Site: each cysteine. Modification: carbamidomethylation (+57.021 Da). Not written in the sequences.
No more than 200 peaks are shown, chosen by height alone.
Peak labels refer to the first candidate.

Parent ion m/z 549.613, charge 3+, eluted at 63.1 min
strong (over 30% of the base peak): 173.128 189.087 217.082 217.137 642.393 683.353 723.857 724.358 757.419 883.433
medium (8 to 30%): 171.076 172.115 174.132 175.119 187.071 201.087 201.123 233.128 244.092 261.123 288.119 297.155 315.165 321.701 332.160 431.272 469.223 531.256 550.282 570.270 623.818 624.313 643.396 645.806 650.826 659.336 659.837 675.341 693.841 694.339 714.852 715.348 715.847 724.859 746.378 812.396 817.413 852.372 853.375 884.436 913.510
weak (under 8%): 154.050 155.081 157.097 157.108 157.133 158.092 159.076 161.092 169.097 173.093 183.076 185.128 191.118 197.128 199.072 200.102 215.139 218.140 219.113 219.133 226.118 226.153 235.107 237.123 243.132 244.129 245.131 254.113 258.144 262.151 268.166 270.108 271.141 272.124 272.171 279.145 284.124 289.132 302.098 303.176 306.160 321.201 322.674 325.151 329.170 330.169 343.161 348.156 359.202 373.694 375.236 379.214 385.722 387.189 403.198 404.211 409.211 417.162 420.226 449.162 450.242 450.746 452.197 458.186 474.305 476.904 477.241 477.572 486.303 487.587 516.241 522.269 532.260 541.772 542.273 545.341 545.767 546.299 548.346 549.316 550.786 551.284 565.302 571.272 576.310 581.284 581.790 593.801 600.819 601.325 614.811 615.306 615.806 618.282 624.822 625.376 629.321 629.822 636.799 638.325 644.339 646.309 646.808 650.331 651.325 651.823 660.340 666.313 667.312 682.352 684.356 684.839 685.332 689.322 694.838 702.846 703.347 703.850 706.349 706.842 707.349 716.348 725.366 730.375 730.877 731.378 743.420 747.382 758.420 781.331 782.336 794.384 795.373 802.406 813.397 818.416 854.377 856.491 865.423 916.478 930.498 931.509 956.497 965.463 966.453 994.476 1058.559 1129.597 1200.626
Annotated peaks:
ion	m/z
y_1 +R	175.119
y_2 +P	272.171
y_5++ +GRR	321.201
y_6++ +E	385.722
y_7++ +E	450.242
y_10++ +FAE	623.818
y_11++ +A	659.336
y_12++ +E	723.857
b_2 +SI	201.123
b_3 +E	330.169
y_1-H2O	157.108
y_1-NH3	158.092
y_9-NH3++	541.772
y_10-H2O++	614.811
y_10-NH3++	615.306
y_11-H2O++	650.331
y_11-NH3++	650.826
y_12-H2O++	714.852
y_12-NH3++	715.348
a_2	173.128
int(EAF)	348.156
a_2 isotope	174.132
y_7++ isotope	450.746
y_9-NH3++ isotope	542.273
y_10-NH3++ isotope	615.806
y_11-NH3++ isotope	651.325
y_11-NH3++ 2nd isotope	651.823
y_11++ isotope	659.837
y_11++ 2nd isotope	660.340
y_12-NH3++ isotope	715.847
y_12-NH3++ 2nd isotope	716.348
y_12++ isotope	724.358
y_12++ 2nd isotope	724.859
y_12++ 3rd isotope	725.366
Candidate peptides:
1. SIEAFAEEEGRRPR, 99%
Mods: none
Chemical formula: C69H111N23O24
Calculated monoisotopic mass: 1645.8172 Da
Share of listed intensity explained: 29%
Protein: Methylmalonyl-CoA mutase (SPO1105, Q5LUE9)
Protein's organism: Ruegeria pomeroyi
Observed mass: 1645.817 Da
Residues the ladder does not order: S1-I2, F5-E7, G10-R12
Probably mixed in: STPYAAQLAAEDAGRK, 3+, precursor 550.28. Ions: b_2 189.087, y_4 431.272, y_5 546.299, y_6 675.341, y_7 746.378, y_8 817.413, y_9 930.498, y_10 1058.559, y_11 1129.597, y_12 1200.626

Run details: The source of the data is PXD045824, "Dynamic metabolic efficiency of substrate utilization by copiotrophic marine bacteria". Species in the dataset: Alteromonas macleodii and Ruegeria pomeroyi DSS-3. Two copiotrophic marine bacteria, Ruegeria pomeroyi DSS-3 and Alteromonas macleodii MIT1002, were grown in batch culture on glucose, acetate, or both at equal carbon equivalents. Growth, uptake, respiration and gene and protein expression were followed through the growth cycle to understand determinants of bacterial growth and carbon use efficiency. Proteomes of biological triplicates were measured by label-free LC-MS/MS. Recorded for this sample: strain: DSS-3; material: cells; medium: acetate. The protein sample was treated with trypsin for digestion. For these measurements the instrument was Orbitrap Fusion.